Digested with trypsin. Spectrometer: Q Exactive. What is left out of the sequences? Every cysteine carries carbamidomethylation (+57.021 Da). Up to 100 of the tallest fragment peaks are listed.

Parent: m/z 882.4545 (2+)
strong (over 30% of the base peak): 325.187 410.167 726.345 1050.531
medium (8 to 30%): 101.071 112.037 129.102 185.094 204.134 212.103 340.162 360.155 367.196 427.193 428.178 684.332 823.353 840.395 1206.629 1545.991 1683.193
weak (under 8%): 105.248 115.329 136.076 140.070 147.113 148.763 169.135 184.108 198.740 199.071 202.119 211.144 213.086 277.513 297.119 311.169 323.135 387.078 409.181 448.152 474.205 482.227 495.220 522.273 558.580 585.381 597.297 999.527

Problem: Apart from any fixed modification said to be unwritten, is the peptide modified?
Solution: None.

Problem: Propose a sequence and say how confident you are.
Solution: QTQSLGVPINPFDYGK, very strong, 99%

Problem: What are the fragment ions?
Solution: y1 at 147.113, y2 at 204.134, y3 at 367.196, y4 at 482.227, y6 at 726.345, y7 at 840.395, y9 at 1050.531, y11 at 1206.629, y1-H2O at 129.102, y7-NH3 at 823.353, b2-H2O at 212.103, b2-NH3 at 213.086, b3-H2O at 340.162, b4-H2O at 427.193, b4-NH3 at 428.178, b6-H2O at 597.297, a1 at 101.071, a2 at 202.119, internal PI at 211.144, internal PIN at 325.187, internal PFD at 360.155, Y immonium at 136.076

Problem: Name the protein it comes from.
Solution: ABC-2 type transporter transmembrane domain-containing protein (TPE_0789, S5ZT38, Treponema pedis), residues 119 to 134.